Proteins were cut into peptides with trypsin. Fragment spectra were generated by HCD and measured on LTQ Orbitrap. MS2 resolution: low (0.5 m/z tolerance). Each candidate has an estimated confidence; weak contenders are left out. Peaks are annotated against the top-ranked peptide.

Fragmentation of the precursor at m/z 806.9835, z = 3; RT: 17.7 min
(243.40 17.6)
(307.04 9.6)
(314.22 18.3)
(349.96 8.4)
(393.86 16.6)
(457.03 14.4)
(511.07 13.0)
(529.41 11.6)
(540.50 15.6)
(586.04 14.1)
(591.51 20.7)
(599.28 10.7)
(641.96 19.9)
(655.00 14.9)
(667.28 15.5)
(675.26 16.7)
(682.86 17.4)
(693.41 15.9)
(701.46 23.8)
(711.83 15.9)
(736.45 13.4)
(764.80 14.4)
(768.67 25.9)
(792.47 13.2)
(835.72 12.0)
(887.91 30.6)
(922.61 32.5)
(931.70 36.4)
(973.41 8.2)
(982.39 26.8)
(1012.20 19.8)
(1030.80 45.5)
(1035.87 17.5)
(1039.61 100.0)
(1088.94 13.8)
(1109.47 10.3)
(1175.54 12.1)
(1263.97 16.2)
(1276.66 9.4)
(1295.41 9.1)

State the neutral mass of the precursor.
Take the m/z, subtract 1.00728, multiply what remains by 3, and you get 2417.929 Da.

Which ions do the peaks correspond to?
307.04 (y2), 393.86 (y3), 1012.20 (y8), 1175.54 (y9), 667.28 (y11²⁺), 887.91 (y15²⁺), 931.70 (y16²⁺), 655.00 (y17³⁺), 1039.61 (y18²⁺), 693.41 (y18³⁺), 1088.94 (y19²⁺), 457.03 (b6), 768.67 (b16²⁺), 922.61 (y16-H2O²⁺ or y16-NH3²⁺), 1030.80 (y18-NH3²⁺ or y18-H2O²⁺)

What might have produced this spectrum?
GGAGVDTSC[Carbamidomethyl]SGHGTYQQDSC[Carbamidomethyl]SC[Carbamidomethyl]K [confident, 99%]

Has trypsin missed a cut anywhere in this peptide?
The peptide contains none.

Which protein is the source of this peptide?
Tenascin N (tnn, F1QSR3), residues 126 to 148.